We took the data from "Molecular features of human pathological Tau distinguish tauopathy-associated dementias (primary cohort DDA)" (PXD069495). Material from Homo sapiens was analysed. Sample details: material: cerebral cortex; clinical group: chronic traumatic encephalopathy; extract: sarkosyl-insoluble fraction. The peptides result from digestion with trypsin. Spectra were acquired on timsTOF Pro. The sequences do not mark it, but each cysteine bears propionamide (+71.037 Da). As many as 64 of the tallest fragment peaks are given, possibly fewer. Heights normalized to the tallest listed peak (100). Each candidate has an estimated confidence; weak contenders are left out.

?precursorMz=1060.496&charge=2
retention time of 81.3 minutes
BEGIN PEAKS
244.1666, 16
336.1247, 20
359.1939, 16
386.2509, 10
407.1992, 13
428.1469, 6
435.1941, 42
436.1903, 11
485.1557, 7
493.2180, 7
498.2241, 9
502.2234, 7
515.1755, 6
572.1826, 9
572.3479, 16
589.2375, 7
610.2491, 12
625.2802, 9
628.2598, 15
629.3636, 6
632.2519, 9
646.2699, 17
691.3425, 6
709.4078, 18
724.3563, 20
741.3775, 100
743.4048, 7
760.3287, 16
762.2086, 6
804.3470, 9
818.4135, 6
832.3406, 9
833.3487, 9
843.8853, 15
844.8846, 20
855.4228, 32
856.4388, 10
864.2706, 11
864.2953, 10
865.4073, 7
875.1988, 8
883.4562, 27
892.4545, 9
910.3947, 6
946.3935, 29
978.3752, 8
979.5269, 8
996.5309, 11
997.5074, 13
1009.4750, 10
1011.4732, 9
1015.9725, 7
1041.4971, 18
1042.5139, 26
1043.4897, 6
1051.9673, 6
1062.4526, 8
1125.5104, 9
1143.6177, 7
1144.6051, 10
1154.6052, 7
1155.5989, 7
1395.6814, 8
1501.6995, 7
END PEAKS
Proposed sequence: [Gln->pyro-Glu]-QEEDSYEIFICHANVIR (90%)
Mods: cyclisation to pyroglutamate on the N-terminus; Monoisotopic mass: 2118.9681 Da; Backbone bonds with an ion: 8 of 16; From protein: Serine/threonine-protein phosphatase PGAM5, mitochondrial (PGAM5, Q96HS1); Residues: 219-235; Measured neutral mass: 2118.977 Da; Residues whose order the peaks leave open: Q1-D4, Y6-E7, A13-R17
Assigned peaks:
mz,ion
883.46,y7
709.41,y6
572.35,y5
996.53,y8
864.30,b7
572.18,b5
979.53,y8-17
1143.62,y9
485.16,b4
1051.97,precursor-17^2
818.41,y13^2